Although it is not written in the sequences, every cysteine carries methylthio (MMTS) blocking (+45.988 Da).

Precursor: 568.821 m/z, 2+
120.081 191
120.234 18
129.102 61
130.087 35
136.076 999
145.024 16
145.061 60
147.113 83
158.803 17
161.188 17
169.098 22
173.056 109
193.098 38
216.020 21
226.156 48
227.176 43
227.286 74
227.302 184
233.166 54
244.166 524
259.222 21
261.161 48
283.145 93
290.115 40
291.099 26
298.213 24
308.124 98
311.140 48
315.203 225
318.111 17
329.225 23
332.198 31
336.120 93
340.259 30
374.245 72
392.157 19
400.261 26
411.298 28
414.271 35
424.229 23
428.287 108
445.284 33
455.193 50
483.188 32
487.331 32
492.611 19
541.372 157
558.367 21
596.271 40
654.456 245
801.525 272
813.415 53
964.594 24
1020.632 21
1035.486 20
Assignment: N(+0.98)GYFLLLAPK (high, 98%)
Chemical formula: C56H85N11O14; Theoretical neutral mass: 1135.6277 Da; Explained intensity: 83%; Neutral mass: 1135.627 Da; Order not shown by the fragments: N1-G2
Identified fragments:
120.081 191 immonium F
120.234 18 unknown
129.102 61 y1-H2O+
130.087 35 y1-NH3+
136.076 999 immonium Y
145.024 16 unknown
145.061 60 a2+
147.113 83 y1+
158.803 17 unknown
161.188 17 unknown
169.098 22 internal-AP
173.056 109 b2+
193.098 38 unknown
216.020 21 unknown
226.156 48 y2-H2O+
227.176 43 internal-LL
227.286 74 unknown
227.302 184 unknown
233.166 54 internal-FL-CO
244.166 524 y2+
259.222 21 unknown
261.161 48 internal-FL
283.145 93 internal-YF-CO
290.115 40 unknown
291.099 26 unknown
298.213 24 internal-LLA
308.124 98 a3+
311.140 48 internal-YF
315.203 225 y3+
318.111 17 b3-H2O+
329.225 23 unknown
332.198 31 unknown
336.120 93 b3+
340.259 30 internal-LLL
374.245 72 internal-FLL
392.157 19 unknown
400.261 26 unknown
411.298 28 internal-LLLA
414.271 35 unknown
424.229 23 unknown
428.287 108 y4+
445.284 33 unknown
455.193 50 a4+
483.188 32 b4+
487.331 32 internal-FLLL
492.611 19 unknown
541.372 157 y5+
558.367 21 unknown
596.271 40 b5+
654.456 245 y6+
801.525 272 y7+
813.415 53 unknown
964.594 24 y8+
1020.632 21 unknown
1035.486 20 unknown

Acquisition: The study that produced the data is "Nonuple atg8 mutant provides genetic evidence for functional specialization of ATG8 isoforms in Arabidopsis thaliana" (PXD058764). organism=Arabidopsis thaliana. Sample details: strain: Col-0; material: seedlings, 7-day-old; extract: streptavidin pull-down of biotinylated proteins, on-bead trypsin digest. Enzyme: trypsin. The peptide ions were fragmented by HCD; the mass spectrometer was Orbitrap Exploris 480.